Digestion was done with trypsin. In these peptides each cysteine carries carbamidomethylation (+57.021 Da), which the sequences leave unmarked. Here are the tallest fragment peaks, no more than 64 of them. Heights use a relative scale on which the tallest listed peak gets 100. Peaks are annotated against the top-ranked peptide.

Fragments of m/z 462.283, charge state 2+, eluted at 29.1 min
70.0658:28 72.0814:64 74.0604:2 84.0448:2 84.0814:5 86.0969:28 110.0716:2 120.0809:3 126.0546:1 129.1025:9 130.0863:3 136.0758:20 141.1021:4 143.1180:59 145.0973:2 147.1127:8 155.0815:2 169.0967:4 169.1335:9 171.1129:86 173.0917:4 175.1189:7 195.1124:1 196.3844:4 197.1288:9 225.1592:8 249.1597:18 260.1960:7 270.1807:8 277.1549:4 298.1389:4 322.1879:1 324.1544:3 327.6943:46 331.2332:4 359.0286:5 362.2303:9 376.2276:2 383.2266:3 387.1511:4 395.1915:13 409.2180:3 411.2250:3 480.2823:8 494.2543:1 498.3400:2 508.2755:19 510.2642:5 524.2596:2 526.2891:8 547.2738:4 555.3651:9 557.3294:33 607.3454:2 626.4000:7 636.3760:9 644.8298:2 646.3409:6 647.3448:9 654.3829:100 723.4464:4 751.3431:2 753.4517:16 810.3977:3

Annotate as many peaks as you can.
{"147.1127": "y1", "260.1960": "y2", "331.2332": "y3", "557.3294": "y5", "654.3829": "y6", "327.6943": "y6^2", "753.4517": "y7", "171.1129": "b2", "270.1807": "b3", "129.1025": "y1-H2O", "130.0863": "y1-NH3", "636.3760": "y6-H2O", "143.1180": "a2", "169.1335": "int VP-CO", "195.1124": "int PP", "197.1288": "int VP", "298.1389": "int PEA", "324.1544": "int PPE", "395.1915": "int PPEA", "411.2250": "int PEAI", "508.2755": "int PPEAI", "70.0658": "immonium P", "72.0814": "immonium V", "84.0448": "immonium E-H2O", "84.0814": "immonium K-NH3", "86.0969": "immonium L/I"}

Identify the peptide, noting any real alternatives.
- AVVPPEAIK (prob. 99%)

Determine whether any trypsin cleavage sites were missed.
No missed cleavages.

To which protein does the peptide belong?
Conserved oligomeric Golgi complex subunit 3 (SMACR_03707, A0A8S9A035), residues 526 to 534.